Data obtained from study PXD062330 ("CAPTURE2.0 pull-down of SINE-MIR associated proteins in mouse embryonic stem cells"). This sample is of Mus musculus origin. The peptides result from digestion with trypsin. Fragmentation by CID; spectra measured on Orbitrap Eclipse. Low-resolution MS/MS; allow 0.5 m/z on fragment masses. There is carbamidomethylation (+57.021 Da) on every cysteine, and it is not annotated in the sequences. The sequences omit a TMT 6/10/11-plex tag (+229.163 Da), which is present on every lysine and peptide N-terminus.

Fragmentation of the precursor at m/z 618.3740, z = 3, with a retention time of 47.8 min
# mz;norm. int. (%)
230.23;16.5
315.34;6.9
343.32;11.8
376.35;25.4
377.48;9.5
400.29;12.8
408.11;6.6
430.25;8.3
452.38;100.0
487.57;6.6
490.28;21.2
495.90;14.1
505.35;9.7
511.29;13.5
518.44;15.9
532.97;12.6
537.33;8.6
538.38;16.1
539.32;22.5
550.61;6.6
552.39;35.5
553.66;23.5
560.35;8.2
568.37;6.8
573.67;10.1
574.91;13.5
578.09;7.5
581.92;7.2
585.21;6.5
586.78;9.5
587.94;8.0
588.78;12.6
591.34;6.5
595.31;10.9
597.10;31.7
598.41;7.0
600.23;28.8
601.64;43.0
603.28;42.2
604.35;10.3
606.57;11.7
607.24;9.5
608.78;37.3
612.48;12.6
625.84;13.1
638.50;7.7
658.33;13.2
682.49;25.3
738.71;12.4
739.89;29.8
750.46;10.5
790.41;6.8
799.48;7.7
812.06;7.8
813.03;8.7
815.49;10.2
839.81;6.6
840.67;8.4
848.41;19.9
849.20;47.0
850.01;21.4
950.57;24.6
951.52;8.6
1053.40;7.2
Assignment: NKSDSLFINK [very strong]
Modified residues: only the fixed ones
Calculated mass: 1852.1027 Da
Precursor mass error: -1.4 ppm
Bond coverage: 6 of 9
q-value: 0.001
Peak identities:
y1 376.35
y2 490.28
y3 603.28
y4 750.46
y6 950.57
b4++ 452.38
b5++ 495.90
b6++ 552.39
b7++ 625.84
b8++ 682.49
b9++ 739.89
prec-H2O+++ 612.48
y3 isotope 604.35
y6 isotope 951.52